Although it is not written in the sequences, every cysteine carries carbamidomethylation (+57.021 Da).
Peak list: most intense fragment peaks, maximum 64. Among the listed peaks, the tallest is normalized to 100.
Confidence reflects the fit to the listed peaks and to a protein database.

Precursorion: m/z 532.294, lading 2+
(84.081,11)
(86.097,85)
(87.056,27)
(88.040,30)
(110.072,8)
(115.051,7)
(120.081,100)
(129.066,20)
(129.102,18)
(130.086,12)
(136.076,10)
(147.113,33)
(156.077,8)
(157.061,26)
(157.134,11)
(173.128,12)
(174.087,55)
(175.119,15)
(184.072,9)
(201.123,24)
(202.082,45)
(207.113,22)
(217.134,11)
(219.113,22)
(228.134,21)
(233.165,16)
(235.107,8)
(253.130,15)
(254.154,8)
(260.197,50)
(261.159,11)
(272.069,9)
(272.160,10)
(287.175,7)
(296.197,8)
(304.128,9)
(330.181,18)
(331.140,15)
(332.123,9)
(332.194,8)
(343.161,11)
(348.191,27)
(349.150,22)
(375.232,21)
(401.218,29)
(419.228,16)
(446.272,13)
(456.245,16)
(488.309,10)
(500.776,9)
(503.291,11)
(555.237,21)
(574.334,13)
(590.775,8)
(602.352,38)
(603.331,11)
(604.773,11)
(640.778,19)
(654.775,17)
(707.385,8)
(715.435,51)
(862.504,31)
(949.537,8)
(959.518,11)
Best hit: NSFLNLDIK 0.99
Measured neutral mass: 1062.573 Da
Stretches of unproven order: L6-D7
Peak annotations:
(84.081,11) [Imm-K-NH3]
(86.097,85) [Imm-L/I]
(87.056,27) [a1]
(88.040,30) [Imm-D]
(110.072,8) [none]
(115.051,7) [none]
(120.081,100) [Imm-F]
(129.066,20) [none]
(129.102,18) [y1-H2O]
(130.086,12) [y1-NH3]
(136.076,10) [none]
(147.113,33) [y1]
(156.077,8) [none]
(157.061,26) [none]
(157.134,11) [none]
(173.128,12) [none]
(174.087,55) [a2]
(175.119,15) [none]
(184.072,9) [b2-H2O]
(201.123,24) [none]
(202.082,45) [b2]
(207.113,22) [internal SF-CO]
(217.134,11) [none]
(219.113,22) [none]
(228.134,21) [internal LN]
(233.165,16) [internal FL-CO]
(235.107,8) [internal SF]
(253.130,15) [none]
(254.154,8) [none]
(260.197,50) [y2]
(261.159,11) [internal FL]
(272.069,9) [none]
(272.160,10) [none]
(287.175,7) [none]
(296.197,8) [none]
(304.128,9) [none]
(330.181,18) [internal SFL-H2O]
(331.140,15) [b3-H2O]
(332.123,9) [b3-NH3]
(332.194,8) [none]
(343.161,11) [internal NLD]
(348.191,27) [internal SFL]
(349.150,22) [b3]
(375.232,21) [none]
(401.218,29) [none]
(419.228,16) [none]
(446.272,13) [none]
(456.245,16) [internal LNLD]
(488.309,10) [y4]
(500.776,9) [none]
(503.291,11) [none]
(555.237,21) [none]
(574.334,13) [none]
(590.775,8) [none]
(602.352,38) [y5]
(603.331,11) [none]
(604.773,11) [none]
(640.778,19) [none]
(654.775,17) [none]
(707.385,8) [none]
(715.435,51) [y6]
(862.504,31) [y7]
(949.537,8) [y8]
(959.518,11) [none]

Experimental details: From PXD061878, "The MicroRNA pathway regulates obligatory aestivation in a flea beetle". Sample source (organism): Psylliodes chrysocephalus. Experimental condition: material: whole body, adult females (pool of 4). Protease: trypsin. Data were collected with HCD fragmentation on Q Exactive.